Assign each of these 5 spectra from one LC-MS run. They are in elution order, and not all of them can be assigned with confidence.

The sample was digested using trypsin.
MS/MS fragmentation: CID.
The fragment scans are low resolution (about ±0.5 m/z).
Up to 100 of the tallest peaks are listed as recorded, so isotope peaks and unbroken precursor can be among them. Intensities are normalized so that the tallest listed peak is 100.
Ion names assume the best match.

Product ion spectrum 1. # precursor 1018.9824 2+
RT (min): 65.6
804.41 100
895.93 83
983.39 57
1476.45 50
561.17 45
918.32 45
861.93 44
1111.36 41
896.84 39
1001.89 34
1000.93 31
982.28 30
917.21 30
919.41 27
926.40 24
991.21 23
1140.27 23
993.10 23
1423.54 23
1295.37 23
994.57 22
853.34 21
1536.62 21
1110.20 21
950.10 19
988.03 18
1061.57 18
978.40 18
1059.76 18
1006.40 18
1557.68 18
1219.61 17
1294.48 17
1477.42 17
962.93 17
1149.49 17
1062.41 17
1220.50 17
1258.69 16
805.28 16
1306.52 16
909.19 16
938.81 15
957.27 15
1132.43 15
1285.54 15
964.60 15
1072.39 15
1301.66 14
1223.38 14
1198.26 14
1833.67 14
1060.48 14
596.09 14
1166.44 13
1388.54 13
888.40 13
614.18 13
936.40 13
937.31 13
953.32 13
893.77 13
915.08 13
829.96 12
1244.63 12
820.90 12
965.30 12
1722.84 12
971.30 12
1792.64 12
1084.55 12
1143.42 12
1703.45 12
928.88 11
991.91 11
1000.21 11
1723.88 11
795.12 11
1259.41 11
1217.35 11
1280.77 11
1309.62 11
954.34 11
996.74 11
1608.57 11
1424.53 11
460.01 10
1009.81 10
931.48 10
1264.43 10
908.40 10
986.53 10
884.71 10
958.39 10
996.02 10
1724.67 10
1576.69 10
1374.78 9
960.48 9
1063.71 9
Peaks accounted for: 804.41 -> y14++, 1476.45 -> b13, 561.17 -> y5, 861.93 -> y15++, 982.28 -> y8, 926.40 -> y16++, 1423.54 -> y12, 853.34 -> y7, 1536.62 -> y13, 1294.48 -> y11, 1477.42 -> b13 iso1, 1223.38 -> y10, 1833.67 -> b16, 596.09 -> b6-H2O, 1166.44 -> b11-H2O, 614.18 -> b6, 965.30 -> y8-NH3, 1722.84 -> y15, 1723.88 -> y15 iso1, 1424.53 -> y12 iso1, 1009.81 -> parent-H2O++
First choice: NAEN[+0.9840]AIEALKEYEPEMGK (95%)
Mods: deamidation on N4; Intensity explained: 28%; Order not fixed by the main ion series: N1-A2, L9-K10, Y12-E13, P14-M16, G17-K18

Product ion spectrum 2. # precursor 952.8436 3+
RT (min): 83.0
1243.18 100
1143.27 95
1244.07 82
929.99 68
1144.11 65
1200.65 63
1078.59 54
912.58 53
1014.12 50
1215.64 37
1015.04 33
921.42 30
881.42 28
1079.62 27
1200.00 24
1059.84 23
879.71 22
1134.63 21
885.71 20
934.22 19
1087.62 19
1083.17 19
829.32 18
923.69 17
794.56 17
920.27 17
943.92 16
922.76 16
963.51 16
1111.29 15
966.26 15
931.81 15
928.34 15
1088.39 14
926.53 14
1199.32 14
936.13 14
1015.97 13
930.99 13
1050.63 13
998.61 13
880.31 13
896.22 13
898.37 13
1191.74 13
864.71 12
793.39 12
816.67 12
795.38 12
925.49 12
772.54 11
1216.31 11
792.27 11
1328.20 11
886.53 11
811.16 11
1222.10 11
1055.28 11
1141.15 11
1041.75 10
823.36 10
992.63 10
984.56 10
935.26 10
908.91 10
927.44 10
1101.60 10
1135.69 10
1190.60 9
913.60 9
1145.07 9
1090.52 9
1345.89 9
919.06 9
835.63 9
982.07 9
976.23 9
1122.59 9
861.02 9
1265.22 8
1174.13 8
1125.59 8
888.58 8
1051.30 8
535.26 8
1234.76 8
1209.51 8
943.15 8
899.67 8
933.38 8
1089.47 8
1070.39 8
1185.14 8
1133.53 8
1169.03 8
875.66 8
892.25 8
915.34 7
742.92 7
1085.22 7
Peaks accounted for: -
First choice: no confident match

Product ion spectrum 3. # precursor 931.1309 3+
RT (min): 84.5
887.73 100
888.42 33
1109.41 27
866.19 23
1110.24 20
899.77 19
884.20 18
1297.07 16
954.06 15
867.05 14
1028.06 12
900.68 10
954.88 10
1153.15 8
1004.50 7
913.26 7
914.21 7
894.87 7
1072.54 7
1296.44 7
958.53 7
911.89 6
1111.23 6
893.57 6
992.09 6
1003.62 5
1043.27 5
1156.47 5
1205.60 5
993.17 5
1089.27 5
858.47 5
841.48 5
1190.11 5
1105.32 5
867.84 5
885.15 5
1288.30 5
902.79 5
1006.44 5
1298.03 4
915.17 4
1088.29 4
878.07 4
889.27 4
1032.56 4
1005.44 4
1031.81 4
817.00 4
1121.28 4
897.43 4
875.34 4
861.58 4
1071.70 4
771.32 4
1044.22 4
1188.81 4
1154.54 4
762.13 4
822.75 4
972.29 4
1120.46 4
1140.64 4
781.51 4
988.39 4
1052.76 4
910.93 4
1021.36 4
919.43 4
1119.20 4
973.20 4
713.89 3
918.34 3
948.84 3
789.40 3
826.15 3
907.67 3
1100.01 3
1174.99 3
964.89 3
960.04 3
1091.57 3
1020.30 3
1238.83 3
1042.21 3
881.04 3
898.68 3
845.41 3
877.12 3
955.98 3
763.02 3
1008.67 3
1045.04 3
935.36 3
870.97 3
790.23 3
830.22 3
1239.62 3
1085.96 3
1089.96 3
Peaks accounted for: 1297.07 -> y23++
First choice: AQDTAELFFEDVRLPAN[+0.9840]ALLGEENK (55%) / AQDTAELFFEDVRLPANALLGEEN[+0.9840]K (20%)

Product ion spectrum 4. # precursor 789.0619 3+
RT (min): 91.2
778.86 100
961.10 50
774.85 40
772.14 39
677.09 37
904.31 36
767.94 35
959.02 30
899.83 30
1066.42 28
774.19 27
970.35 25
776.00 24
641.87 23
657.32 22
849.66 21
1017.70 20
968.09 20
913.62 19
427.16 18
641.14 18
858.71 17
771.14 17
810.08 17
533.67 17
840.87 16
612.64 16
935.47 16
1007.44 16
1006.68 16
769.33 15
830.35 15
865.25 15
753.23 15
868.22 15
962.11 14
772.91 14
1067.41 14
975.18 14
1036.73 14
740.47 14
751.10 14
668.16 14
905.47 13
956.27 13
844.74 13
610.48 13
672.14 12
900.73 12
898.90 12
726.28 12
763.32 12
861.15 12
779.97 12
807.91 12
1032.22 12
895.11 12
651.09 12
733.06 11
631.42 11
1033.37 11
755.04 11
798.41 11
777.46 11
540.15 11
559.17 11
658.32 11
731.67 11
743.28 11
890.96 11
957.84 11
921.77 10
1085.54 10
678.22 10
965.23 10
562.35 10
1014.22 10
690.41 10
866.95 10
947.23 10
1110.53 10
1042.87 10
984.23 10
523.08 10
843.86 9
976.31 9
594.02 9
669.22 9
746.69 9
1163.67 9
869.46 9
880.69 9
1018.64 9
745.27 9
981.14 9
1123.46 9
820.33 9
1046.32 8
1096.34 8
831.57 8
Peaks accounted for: 961.10 -> y17-H2O++, 772.14 -> b16++, 677.09 -> y12++, 904.31 -> y16-H2O++, 1066.42 -> y8, 913.62 -> y16++, 427.16 -> b5, 1067.41 -> y8 iso1, 540.15 -> b6, 1123.46 -> y9
First choice: GANALLQCEIAGTGPFEVNWFK (99%)
Mods: none; Intensity explained: 16%; Order not fixed by the main ion series: G1-L5, Q7-I10, A11-T13, P15-F16, E17-K22

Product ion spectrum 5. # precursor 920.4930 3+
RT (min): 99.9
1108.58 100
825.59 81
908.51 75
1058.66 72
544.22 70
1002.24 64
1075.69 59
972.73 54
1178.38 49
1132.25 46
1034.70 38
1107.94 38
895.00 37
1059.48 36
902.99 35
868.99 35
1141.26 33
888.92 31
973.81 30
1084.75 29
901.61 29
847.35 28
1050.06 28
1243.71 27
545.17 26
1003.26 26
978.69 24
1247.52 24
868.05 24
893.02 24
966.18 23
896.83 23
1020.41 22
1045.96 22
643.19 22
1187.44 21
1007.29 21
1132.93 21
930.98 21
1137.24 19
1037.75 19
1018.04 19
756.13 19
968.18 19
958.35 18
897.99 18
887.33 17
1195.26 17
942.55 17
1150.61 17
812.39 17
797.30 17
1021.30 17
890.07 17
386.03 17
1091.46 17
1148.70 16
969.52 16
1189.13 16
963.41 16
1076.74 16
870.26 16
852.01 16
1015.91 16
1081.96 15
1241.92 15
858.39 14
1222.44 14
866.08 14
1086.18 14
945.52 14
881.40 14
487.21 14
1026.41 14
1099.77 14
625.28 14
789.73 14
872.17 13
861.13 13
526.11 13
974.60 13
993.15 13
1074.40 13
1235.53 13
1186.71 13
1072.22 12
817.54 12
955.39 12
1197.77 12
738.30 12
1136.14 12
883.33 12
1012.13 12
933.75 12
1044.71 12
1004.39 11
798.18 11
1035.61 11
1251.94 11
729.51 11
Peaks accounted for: 1108.58 -> b21++, 1058.66 -> b20++, 544.22 -> y5, 1002.24 -> b19++, 1178.38 -> b23-H2O++, 1141.26 -> y22++, 1084.75 -> y21++, 545.17 -> y5 iso1, 1247.52 -> b12, 1020.41 -> b9, 643.19 -> y6, 1021.30 -> b9 iso1, 386.03 -> y3, 1091.46 -> b10, 1148.70 -> b11, 870.26 -> y17++, 945.52 -> b18++, 487.21 -> y4, 1197.77 -> y23++
First choice: SNYLLNTTIAGVEEADVVLLVGTNPR picked at isotope +1 (75%)